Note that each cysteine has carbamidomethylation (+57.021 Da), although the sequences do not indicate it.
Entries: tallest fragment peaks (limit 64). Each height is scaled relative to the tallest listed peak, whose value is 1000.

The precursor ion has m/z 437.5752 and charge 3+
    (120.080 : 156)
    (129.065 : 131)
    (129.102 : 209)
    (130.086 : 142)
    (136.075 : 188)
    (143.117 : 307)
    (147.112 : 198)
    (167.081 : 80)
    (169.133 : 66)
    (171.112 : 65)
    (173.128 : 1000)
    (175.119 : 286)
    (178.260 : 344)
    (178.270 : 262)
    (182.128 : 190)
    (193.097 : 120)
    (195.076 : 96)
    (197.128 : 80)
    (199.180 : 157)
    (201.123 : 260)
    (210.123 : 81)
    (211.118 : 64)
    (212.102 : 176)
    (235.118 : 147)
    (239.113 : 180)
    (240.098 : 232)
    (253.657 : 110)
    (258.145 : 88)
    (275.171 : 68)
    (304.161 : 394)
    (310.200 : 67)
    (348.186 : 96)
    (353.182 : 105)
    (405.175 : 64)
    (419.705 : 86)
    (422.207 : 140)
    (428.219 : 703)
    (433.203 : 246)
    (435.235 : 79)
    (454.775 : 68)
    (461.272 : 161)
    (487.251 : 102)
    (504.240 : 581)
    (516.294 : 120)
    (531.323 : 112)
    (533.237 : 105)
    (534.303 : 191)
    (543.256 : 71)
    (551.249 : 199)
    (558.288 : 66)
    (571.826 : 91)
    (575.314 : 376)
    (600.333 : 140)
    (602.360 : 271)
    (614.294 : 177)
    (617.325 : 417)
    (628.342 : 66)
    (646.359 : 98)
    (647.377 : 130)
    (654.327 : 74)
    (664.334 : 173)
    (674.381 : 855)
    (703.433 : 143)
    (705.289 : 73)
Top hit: LPHSVLLEM(ox)QK 90%
Formula: C58H99N15O17S | Calculated mass: 1309.7064 Da | Explained intensity: 16% | Bonds covered: 7 of 10 | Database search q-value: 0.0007 | Measured neutral mass: 1309.704 Da | Stretches of unproven order: L1-S4
Peaks accounted for: 129.102 y1-H2O, 130.086 y1-NH3, 147.112 y1, 258.145 y2-NH3, 275.171 y2, 405.175 y3-NH3, 422.207 y3, 435.235 b4, 487.251 y4-CH4SO, 516.294 b5-H2O, 533.237 y4-H2O, 534.303 b5, 551.249 y4, 600.333 y5-CH4SO, 664.334 y5

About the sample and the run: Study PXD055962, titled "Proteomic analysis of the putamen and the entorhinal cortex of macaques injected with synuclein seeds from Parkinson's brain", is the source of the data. Proteins were proteolysed with trypsin. Mass spectrometer Orbitrap Fusion Lumos, fragmentation HCD.